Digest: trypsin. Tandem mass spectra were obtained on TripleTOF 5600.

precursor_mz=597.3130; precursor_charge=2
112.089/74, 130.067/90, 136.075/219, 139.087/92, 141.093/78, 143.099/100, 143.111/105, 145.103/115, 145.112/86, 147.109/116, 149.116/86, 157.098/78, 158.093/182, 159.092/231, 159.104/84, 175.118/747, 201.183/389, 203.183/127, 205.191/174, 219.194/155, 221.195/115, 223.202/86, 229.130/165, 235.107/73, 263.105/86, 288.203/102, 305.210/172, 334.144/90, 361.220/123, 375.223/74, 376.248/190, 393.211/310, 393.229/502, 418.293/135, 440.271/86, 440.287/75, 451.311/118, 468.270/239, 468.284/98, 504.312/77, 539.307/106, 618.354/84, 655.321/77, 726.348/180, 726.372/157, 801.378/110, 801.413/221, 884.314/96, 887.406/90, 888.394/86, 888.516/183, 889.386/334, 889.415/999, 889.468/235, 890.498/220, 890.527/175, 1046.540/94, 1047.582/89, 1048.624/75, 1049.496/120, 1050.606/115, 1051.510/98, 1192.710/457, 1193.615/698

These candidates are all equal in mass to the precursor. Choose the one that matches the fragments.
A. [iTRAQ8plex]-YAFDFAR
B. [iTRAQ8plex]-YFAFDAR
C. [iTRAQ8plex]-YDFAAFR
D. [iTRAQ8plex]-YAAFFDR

Choice A, [iTRAQ8plex]-YAFDFAR. Count the b and y ions that match: 7 for A, 3 for B, 5 for C and 5 for D.

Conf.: probable, 95%
Fragment assignments: 136.075 [imm. Y]; 158.093 [y1-NH3]; 175.118 [y1]; 229.130 [y2-NH3]; 305.210 [cleaved tag]; 393.229 [y3]; 440.287 [a1]; 468.270 [b1]; 539.307 [b2]; 655.321 [y5]; 726.348 [y6]; 801.413 [b4]; 1193.615 [precursor]